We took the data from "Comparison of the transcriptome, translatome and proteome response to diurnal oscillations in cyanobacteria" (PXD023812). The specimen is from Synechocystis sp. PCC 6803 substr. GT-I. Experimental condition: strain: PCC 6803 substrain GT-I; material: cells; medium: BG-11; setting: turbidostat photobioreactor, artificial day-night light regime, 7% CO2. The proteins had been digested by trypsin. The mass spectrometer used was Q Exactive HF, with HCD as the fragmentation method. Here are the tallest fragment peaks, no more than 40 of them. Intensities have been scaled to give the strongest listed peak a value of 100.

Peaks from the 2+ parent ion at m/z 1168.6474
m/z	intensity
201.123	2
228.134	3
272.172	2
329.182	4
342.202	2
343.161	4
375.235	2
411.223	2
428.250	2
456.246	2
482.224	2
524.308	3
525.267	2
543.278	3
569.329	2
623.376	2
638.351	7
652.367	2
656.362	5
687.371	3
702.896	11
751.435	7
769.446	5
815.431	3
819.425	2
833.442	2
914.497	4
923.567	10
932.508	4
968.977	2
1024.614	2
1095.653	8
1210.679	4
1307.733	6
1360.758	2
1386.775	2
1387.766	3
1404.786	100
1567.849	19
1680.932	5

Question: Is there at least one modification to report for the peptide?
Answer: Nope.

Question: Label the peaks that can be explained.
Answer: 1404.786 = y13 | 1567.849 = y14 | 702.896 = y13++ | 923.567 = y8 | 1095.653 = y10 | 751.435 = b7-H2O | 638.351 = b6-H2O | 1307.733 = y12 | 656.362 = b6 | 769.446 = b7 | 1680.932 = y15 | 932.508 = b8 | 914.497 = b8-H2O | 343.161 = internal QVD | 329.182 = b3 | 1210.679 = y11 | 543.278 = b5 | 1387.766 = y13-NH3 | 228.134 = internal VQ | 525.267 = b5-H2O | 1024.614 = y9 | 342.202 = internal DLL | 1386.775 = y13-H2O | 456.246 = internal QVDL | 411.223 = b4-NH3 | 428.250 = b4 | 482.224 = internal PPDAT | 375.235 = y3 | 201.123 = b2

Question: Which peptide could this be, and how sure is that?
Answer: TVQVDLLYPPDATPPQLLTVR
Probability: 99%

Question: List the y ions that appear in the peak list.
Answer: y3, y8, y9, y10, y11, y12, y13, y14 and y15.

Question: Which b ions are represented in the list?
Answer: b2, b3, b4, b5, b6, b7 and b8.

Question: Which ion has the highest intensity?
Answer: m/z 1404.786 is due to y13, that is, the last 13 residues (PPDATPPQLLTVR), charge 1+.

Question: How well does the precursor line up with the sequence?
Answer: Expected m/z 1168.6467; deviation +0.6 ppm.